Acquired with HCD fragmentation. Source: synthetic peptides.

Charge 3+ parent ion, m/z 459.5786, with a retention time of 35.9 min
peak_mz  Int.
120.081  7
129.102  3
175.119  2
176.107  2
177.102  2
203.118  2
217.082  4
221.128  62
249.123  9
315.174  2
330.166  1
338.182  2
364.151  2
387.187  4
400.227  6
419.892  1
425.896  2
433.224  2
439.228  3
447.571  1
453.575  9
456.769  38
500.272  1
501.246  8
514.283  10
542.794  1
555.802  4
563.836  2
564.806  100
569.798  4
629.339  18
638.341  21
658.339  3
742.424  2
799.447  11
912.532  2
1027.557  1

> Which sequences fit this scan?
TFTDIGIKYYR (prob. 0.99)

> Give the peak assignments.
564.806 [y(9)^2] | 221.128 [a(2)] | 456.769 [y(7)^2] | 638.341 [y(10)^2] | 629.339 [y(4)] | 799.447 [y(6)] | 514.283 [y(8)^2] | 249.123 [b(2)] | 453.575 [parent-H2O^3] | 501.246 [y(3)] | 120.081 [immonium F] | 400.227 [y(6)^2] | 217.082 [TD internal] | 555.802 [y(9)-H2O^2] | 387.187 [TDIG internal] | 912.532 [y(7)] | 742.424 [y(5)] | 338.182 [y(2)] | 364.151 [FTD internal] | 175.119 [y(1)] | 425.896 [y(10)^3] | 315.174 [y(4)^2] | 1027.557 [y(8)] | 330.166 [TDI internal]